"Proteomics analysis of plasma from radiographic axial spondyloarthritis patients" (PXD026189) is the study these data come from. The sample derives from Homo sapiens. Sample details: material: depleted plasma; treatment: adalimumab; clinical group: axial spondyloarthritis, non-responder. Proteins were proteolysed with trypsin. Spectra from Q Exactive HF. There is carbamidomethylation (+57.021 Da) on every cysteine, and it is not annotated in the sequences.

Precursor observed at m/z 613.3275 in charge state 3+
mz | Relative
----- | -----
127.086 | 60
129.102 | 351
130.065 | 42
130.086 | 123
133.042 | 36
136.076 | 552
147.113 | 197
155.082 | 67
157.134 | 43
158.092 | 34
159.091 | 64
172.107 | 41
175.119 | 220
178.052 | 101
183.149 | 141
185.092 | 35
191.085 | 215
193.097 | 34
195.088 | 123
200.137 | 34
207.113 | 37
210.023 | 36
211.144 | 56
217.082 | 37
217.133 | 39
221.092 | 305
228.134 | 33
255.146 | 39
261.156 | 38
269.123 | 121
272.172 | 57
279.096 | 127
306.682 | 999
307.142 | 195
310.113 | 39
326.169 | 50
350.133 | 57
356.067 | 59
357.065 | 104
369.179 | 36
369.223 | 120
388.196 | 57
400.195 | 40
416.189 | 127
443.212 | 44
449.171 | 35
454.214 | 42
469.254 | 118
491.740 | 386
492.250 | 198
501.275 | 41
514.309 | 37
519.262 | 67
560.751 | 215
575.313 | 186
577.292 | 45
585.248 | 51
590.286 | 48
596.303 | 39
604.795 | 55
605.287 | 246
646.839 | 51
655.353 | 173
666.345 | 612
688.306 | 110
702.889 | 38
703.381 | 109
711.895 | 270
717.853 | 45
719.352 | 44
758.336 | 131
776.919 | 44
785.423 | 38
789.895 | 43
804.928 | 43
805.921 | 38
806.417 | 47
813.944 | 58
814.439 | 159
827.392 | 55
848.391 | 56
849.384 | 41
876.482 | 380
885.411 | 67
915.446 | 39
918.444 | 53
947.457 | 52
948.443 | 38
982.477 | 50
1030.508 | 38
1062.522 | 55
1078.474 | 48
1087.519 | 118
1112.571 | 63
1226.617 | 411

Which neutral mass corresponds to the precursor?
Neutral mass: 1836.961 Da; formula: (m/z − 1.00728) × 3.

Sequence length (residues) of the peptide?
The peptide has 17 residues.

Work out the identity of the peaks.
y5^2 (306.682) | b12 (1226.617) | y12^2 (711.895) | b12-NH3^2 (605.287) | y1 (175.119) | y15^3 (575.313) | y11^2 (655.353) | b5 (416.189) | b4 (269.123) | y3 (369.223) | y12-NH3^2 (703.381) | y14^2 (813.944) | a5 (388.196) | y2 (272.172) | b12-H2O^2 (604.795) | y11-NH3^2 (646.839) | y7-H2O (806.417) | y13-NH3^2 (776.919) | y14-H2O^2 (804.928) | y2-NH3 (255.146) | y13^2 (785.423) | y12-H2O^2 (702.889) | y1-NH3 (158.092)

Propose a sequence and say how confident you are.
#1 GGPGFLSIERPDSRPPR	confident